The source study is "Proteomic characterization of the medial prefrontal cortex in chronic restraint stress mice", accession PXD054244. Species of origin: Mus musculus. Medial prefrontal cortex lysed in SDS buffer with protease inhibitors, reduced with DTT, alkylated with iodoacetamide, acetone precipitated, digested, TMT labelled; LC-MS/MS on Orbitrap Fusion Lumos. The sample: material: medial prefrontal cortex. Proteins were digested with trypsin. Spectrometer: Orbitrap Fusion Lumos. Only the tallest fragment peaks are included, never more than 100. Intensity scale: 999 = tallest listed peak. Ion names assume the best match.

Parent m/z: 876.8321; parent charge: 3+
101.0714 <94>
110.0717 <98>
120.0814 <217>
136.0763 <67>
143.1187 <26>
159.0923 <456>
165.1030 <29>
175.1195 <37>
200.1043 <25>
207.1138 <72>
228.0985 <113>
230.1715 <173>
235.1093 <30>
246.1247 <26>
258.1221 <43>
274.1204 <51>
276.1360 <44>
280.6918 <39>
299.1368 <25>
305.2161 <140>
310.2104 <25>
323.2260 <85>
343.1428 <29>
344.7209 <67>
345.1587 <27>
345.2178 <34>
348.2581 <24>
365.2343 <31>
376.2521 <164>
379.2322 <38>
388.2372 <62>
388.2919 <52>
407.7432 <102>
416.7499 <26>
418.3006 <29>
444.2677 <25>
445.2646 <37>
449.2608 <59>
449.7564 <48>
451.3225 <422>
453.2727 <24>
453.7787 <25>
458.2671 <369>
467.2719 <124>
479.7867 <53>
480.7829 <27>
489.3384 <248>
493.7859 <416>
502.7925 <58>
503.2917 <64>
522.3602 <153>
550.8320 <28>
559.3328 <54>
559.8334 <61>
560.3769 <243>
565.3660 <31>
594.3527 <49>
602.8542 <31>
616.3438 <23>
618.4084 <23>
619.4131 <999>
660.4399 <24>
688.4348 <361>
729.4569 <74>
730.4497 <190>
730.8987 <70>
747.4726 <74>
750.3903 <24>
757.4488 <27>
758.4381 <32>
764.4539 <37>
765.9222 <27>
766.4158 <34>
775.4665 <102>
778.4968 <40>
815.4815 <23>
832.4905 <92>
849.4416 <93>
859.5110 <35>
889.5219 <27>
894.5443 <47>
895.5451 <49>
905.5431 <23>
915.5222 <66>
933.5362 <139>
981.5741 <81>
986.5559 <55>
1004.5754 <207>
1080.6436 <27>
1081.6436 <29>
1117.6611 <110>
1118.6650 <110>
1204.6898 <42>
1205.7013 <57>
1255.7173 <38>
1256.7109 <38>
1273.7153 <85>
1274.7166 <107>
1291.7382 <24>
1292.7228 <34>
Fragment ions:
y1 +K(tmtpro): 451.3225
y2 +A: 522.3602
y3 +P: 619.4131
y3++: 310.2104
y4 +Q: 747.4726
y5 +F: 894.5443
y6 +S: 981.5741
y7 +V: 1080.6436
b1 +(tmtpro)-A: 376.2521
b2 +I: 489.3384
b3 +A: 560.3769
b4 +Q: 688.4348
b5 +S: 775.4665
b6 +G: 832.4905
b7 +T: 933.5362
b8 +A: 1004.5754
b9 +L: 1117.6611
b10 +S: 1204.6898
y4-H2O: 729.4569
y4-NH3: 730.4497
b5-NH3: 758.4381
b7-H2O: 915.5222
b8-H2O: 986.5559
b11-H2O: 1273.7153
a1: 348.2581
a4: 660.4399
a7: 905.5431
internal AQ: 200.1043
internal SF-CO: 207.1138
internal SF: 235.1093
internal SW-CO: 246.1247
internal SW: 274.1204
internal FQ: 276.1360
internal SWA: 345.1587
immonium Q: 101.0714
immonium F: 120.0814
immonium W: 159.0923
whole tag: 305.2161
y5 isotope: 895.5451
y7 isotope: 1081.6436
b9 isotope: 1118.6650
b10 isotope: 1205.7013
b11-H2O isotope: 1274.7166
Leading candidate: (tmtpro)-AIAQSGTALSSWAVSFQPAK(tmtpro) (0.99)
Precursor mass error: +6.7 ppm
Backbone bonds with an ion: 17 of 19
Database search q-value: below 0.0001
Protein: Neuroligin-1 (Nlgn1, Q99K10)
Observed mass: 2627.474 Da
Residues the ladder does not order: S11-A13